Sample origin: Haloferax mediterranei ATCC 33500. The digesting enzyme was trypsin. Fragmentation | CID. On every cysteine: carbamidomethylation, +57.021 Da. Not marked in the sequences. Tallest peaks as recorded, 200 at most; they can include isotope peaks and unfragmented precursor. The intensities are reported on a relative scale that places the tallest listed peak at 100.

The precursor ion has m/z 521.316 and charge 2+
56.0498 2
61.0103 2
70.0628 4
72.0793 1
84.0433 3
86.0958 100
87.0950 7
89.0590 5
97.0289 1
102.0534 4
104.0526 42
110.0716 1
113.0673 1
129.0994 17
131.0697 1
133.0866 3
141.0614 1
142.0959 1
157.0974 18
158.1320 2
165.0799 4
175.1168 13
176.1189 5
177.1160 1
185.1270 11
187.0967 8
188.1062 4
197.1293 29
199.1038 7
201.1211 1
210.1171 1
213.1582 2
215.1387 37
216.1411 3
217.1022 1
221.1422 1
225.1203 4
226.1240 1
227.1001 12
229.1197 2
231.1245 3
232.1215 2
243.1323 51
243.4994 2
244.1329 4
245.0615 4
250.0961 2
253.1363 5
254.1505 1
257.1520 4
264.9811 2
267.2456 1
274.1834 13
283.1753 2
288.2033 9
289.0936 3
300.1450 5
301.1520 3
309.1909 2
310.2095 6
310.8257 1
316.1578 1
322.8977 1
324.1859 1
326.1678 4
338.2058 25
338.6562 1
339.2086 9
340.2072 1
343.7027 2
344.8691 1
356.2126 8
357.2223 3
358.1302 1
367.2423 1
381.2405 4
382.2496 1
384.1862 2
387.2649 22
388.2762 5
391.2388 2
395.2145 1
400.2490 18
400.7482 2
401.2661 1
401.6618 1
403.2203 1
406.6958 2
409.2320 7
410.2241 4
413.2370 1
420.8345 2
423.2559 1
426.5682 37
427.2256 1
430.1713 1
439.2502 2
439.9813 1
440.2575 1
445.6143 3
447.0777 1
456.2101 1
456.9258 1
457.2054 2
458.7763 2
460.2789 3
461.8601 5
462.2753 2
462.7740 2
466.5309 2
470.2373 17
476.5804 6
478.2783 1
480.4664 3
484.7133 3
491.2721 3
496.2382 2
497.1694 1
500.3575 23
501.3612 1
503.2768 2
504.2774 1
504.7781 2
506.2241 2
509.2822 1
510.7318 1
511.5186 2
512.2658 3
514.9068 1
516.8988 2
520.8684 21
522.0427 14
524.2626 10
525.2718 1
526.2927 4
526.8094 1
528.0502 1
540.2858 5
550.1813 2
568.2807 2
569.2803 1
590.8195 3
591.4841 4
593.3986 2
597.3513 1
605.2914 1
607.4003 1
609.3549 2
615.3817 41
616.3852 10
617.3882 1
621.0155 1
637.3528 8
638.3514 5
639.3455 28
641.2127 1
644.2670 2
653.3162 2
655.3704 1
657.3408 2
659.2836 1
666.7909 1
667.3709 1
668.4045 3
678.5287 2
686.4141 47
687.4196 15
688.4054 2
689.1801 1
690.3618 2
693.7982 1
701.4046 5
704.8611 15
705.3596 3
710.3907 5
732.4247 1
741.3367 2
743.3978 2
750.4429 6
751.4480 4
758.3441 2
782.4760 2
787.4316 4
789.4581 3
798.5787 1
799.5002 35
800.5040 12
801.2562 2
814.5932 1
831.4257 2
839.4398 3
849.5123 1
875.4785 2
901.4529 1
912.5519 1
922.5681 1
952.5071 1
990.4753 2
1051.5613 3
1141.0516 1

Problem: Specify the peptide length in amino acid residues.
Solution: 9 residues in total.

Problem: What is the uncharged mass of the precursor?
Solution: 1040.617 Da [(m/z − 1.00728) × 2].

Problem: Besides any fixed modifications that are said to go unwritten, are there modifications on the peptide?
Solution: The answer is no.

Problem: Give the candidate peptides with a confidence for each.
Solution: ELLADLIVR
Confidence in the match: very high, 99%

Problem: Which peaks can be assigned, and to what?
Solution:
ion	m/z
imm(V)	72.0793
imm(E-H2O)	84.0433
imm(L/I)	86.0958
a1+	102.0534
y1+	175.1168
int LA	185.1270
int IV	213.1582
a2+	215.1387
a2+ isotope	216.1411
b2-H2O+	225.1203
b2-H2O+ isotope	226.1240
b2+	243.1323
b2+ isotope	244.1329
y2+	274.1834
b3-H2O+	338.2058
b3-H2O+ isotope	339.2086
b3+	356.2126
y3+	387.2649
y7-H2O++	391.2388
y7++	400.2490
y7++ isotope	400.7482
int LLAD	413.2370
y4+	500.3575
y4+ isotope	501.3612
b5-H2O+	524.2626
y5+	615.3817
y5+ isotope	616.3852
y5+ 2nd isotope	617.3882
b6-H2O+	637.3528
b6-H2O+ isotope	638.3514
b6+	655.3704
y6-H2O+	668.4045
y6+	686.4141
y6+ isotope	687.4196
b7-H2O+	750.4429
b7-H2O+ isotope	751.4480
y7-NH3+	782.4760
y7+	799.5002
y7+ isotope	800.5040
b8-H2O+	849.5123

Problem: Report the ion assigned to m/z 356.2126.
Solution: The peak at m/z 356.2126 is the ion b3+, which here means the first 3 residues (ELL), charge 1+.

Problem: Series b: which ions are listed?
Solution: b2, b3 and b6.